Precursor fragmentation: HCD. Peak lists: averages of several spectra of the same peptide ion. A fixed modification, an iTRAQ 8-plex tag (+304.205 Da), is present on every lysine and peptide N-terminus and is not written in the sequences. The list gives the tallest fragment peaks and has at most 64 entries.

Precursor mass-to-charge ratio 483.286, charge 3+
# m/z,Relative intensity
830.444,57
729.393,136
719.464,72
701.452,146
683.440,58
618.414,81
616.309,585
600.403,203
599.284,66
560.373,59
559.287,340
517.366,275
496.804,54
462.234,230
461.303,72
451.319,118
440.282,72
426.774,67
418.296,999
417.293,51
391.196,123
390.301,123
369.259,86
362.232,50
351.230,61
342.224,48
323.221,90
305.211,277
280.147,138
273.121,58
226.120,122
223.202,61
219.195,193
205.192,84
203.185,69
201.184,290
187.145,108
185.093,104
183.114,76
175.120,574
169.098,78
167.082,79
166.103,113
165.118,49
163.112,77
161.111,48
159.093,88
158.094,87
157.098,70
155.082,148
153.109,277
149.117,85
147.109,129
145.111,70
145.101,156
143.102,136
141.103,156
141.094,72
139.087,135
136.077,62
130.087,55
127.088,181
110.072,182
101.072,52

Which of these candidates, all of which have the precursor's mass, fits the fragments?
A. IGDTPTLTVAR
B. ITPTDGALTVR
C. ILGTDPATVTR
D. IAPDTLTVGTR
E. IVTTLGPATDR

Choose E, IVTTLGPATDR. Per candidate, the matched b and y ions number 2 for A, 2 for B, 2 for C, 2 for D and 12 for E.

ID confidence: near certain, 99%
Assignments:
internal GP-CO: 127.088
internal PA-CO: 141.103
internal GP: 155.082
y1-NH3: 158.094
internal PA: 169.098
y1: 175.120
internal GPA: 226.120
y2-NH3: 273.121
y5++: 280.147
intact tag: 305.211
a1: 390.301
y3: 391.196
b1: 418.296
y4: 462.234
b2: 517.366
y5: 559.287
y6-NH3: 599.284
b3-H2O: 600.403
y6: 616.309
b3: 618.414
b4-H2O: 701.452
b4: 719.464
y7: 729.393
y8: 830.444